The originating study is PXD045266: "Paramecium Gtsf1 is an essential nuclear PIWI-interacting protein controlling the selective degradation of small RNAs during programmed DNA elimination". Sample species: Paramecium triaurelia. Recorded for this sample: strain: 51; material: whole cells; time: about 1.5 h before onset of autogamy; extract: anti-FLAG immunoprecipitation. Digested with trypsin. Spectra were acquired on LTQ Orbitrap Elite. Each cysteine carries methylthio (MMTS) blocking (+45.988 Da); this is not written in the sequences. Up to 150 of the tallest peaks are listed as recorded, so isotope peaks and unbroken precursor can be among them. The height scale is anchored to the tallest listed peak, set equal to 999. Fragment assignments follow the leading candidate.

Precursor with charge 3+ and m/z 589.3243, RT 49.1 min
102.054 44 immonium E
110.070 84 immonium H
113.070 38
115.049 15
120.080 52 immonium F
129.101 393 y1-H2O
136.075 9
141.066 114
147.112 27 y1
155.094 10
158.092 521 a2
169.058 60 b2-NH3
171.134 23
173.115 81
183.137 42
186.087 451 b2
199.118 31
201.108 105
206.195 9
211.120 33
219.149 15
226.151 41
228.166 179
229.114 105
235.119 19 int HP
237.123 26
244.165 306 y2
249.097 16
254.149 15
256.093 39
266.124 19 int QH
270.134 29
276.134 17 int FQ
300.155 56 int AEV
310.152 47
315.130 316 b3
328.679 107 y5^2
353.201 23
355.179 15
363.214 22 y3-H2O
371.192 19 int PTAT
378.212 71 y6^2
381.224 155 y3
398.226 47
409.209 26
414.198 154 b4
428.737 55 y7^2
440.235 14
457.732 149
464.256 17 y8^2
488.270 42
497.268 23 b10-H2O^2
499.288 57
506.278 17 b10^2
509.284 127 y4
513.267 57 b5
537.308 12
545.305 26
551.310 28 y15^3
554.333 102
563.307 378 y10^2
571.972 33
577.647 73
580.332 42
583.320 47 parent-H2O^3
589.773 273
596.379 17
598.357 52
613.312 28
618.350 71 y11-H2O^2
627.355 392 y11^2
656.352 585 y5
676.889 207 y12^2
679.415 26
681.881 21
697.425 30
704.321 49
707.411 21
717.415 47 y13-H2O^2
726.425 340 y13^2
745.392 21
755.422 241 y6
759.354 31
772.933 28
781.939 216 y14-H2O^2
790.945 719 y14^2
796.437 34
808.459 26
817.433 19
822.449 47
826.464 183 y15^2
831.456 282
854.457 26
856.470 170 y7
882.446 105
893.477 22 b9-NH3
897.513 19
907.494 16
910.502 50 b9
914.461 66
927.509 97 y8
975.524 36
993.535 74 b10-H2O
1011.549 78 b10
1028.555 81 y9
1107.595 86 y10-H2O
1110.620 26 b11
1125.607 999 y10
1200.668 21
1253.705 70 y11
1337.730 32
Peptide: NAEVVKPTATVFQHPK (confidence 99%)
Chemical formula: C80H128N22O23
Calculated monoisotopic mass: 1764.9523 Da
Bond coverage: 15 of 15